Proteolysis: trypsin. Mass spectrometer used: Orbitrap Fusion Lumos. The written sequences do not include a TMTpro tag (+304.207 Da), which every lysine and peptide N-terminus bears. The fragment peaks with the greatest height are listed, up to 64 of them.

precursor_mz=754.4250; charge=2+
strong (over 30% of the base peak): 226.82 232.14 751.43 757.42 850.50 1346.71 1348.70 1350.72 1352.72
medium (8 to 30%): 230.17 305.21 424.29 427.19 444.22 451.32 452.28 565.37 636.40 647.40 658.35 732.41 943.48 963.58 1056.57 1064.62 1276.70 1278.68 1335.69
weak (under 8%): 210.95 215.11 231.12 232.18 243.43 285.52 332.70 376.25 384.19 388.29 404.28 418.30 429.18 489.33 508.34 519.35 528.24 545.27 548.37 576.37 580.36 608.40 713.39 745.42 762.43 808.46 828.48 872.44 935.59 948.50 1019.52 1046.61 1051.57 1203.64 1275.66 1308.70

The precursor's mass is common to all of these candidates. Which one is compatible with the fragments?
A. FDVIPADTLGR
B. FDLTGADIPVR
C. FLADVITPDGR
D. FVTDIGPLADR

FLADVITPDGR, labeled C. Count the b and y ions that match: 4 for A, 2 for B, 16 for C and 2 for D.

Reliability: 99%
Interpreted peaks: 232.14 [y2], 444.22 [y4], 545.27 [y5], 658.35 [y6], 757.42 [y7], 872.44 [y8], 943.48 [y9], 1056.57 [y10], 452.28 [b1], 565.37 [b2], 636.40 [b3], 751.43 [b4], 850.50 [b5], 963.58 [b6], 1064.62 [b7], 1276.70 [b9], 215.11 [y2-NH3], 427.19 [y4-NH3], 528.24 [y5-NH3], 1046.61 [b7-H2O], 424.29 [a1], 608.40 [a3], 935.59 [a6], 745.42 [prec-H2O^2], 305.21 [cleaved tag]